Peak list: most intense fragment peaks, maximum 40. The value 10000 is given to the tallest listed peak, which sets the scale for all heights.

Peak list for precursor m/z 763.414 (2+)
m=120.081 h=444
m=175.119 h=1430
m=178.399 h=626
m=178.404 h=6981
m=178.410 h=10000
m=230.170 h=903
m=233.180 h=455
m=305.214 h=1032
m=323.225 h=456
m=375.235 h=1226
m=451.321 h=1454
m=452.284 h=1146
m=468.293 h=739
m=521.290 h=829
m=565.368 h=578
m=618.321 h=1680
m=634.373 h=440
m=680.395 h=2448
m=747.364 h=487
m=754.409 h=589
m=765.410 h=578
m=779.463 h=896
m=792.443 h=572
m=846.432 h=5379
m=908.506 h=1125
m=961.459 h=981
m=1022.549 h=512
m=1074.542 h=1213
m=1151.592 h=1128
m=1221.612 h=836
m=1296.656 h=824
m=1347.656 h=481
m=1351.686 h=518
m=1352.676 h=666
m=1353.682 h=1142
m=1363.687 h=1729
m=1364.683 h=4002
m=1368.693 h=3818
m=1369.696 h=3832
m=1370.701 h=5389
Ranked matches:
- [TMTpro]-FLDVENELSR, 99%
Elemental formula: C61[13C]7H109N15[15N]2O22; Calculated mass: 1524.8109 Da; Share of listed intensity explained: 32%; Bonds covered: 8 of 9; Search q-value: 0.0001; Protein: Centromere protein F (CENPF, P49454); Species: Homo sapiens; Order not shown by the fragments: L8-S9
Peak annotations: 846.432: y7 | 680.395: b3 | 618.321: y5 | 175.119: y1 | 375.235: y3 | 1074.542: y9 | 452.284: b1 | 1151.592: b7 | 908.506: b5 | 305.214: cleaved tag | 961.459: y8 | 779.463: b4 | 754.409: prec-H2O^2+ | 565.368: b2 | 1022.549: b6 | 747.364: y6 | 120.081: imm. F

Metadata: The sample was prepared from Homo sapiens. Protein cleavage by trypsin. Fragment spectra were generated by HCD and measured on Orbitrap Fusion Lumos.